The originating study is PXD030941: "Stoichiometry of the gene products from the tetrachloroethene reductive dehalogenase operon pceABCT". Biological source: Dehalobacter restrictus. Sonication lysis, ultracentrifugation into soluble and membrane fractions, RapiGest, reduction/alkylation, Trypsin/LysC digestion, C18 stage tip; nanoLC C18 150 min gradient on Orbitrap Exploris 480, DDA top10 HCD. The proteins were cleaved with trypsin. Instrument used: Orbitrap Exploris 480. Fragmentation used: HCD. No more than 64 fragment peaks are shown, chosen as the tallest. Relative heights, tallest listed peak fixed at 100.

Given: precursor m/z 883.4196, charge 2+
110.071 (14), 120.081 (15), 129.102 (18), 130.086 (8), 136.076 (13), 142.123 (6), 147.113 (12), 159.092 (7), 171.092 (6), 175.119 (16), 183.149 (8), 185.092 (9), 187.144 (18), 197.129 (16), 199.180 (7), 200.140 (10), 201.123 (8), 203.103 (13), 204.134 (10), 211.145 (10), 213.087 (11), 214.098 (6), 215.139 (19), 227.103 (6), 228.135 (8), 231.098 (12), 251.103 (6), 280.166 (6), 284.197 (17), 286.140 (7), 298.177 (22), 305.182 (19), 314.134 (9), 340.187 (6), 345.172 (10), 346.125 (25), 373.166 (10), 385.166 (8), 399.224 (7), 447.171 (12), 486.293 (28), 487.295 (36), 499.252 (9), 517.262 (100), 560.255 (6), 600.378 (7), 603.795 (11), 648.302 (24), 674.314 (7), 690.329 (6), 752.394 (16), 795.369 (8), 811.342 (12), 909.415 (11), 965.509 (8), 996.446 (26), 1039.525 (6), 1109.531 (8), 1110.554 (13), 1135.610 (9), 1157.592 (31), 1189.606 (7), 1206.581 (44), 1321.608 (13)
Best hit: ITTEDPLSNFMPDTGK
Probability correct: 99%
Monoisotopic mass: 1764.8240 Da
Share of listed intensity explained: 60%
Bonds covered: 12 of 15
Measured neutral mass: 1764.825 Da
Assigned peaks: 120.08 imm. F, 129.10 y1-H2O+, 130.09 y1-NH3+, 147.11 y1+, 183.15 internal PL-CO, 185.09 internal DP-CO, 187.14 a2+, 197.13 b2-H2O+, 201.12 internal LS, 203.10 internal TT, 204.13 y2+, 211.15 internal PL, 213.09 internal DP, 215.14 b2+, 231.10 internal TE, 298.18 b3-H2O+, 305.18 y3+, 314.13 internal PDT, 346.13 internal TED, 447.17 internal TTED, 499.25 y5-H2O+, 517.26 y5+, 560.26 b5+, 603.80 y11++, 648.30 y6+, 690.33 internal PLSNFM, 795.37 y7+, 909.42 y8+, 996.45 y9+, 1109.53 y10+, 1206.58 y11+, 1321.61 y12+